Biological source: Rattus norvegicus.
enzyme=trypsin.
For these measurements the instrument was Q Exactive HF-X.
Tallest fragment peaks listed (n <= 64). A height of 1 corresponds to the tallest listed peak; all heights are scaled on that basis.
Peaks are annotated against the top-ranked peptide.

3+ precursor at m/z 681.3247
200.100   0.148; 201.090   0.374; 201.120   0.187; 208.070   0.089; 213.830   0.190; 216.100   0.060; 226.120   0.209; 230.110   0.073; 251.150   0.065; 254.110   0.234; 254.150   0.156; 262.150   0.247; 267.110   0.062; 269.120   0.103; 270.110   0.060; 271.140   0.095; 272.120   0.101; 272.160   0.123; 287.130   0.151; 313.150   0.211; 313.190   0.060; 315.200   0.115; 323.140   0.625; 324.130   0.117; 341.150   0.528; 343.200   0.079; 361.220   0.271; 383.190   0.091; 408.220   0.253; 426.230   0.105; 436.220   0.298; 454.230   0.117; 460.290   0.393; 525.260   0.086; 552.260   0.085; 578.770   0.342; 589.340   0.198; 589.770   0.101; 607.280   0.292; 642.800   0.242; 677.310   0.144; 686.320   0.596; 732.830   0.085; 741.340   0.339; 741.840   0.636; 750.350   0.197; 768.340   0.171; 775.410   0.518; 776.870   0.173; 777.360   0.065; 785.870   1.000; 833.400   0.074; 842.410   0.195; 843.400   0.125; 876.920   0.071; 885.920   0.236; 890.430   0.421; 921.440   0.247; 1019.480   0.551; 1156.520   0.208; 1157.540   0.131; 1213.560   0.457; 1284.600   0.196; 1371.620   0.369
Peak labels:
ion	m/z
y2 +SR	262.150
y3 +V	361.220
y4 +V	460.290
y5 +E	589.340
y6 +W	775.410
y7 +D	890.430
y8 +E	1019.480
y9 +H	1156.520
y9++	578.770
y10 +G	1213.560
y10++	607.280
y11 +A	1284.600
y11++	642.800
y12 +S	1371.620
y12++	686.320
y13++ +Q	750.350
y14++ +A	785.870
y15++ +L	842.410
y16++ +S	885.920
y17++ +A	921.440
b2 +EA	201.090
b3 +A	272.120
y12-H2O++	677.310
y13-NH3++	741.840
y14-H2O++	776.870
y14-NH3++	777.360
y15-H2O++	833.400
y16-H2O++	876.920
b3-H2O	254.110
b4-H2O	341.150
b5-H2O	454.230
b6-H2O	525.260
b8-NH3	741.340
int(QS)	216.100
int(ASL-H2O)	254.150
int(HE)	267.110
int(ASL)	272.160
int(LAQ)	313.190
int(GHE)	324.130
int(AASL)	343.200
Interpretation: EAASLAQSAGHEDWEVVSR, probability 99%
Modifications: none
Chemical formula: C86H132N26O32
Theoretical neutral mass: 2040.9501 Da
Mass error: +1.1 ppm
Explained intensity: 74%
Cleavages seen: 16 of 18
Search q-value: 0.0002
Order taken from the database: E1-A2, S18-R19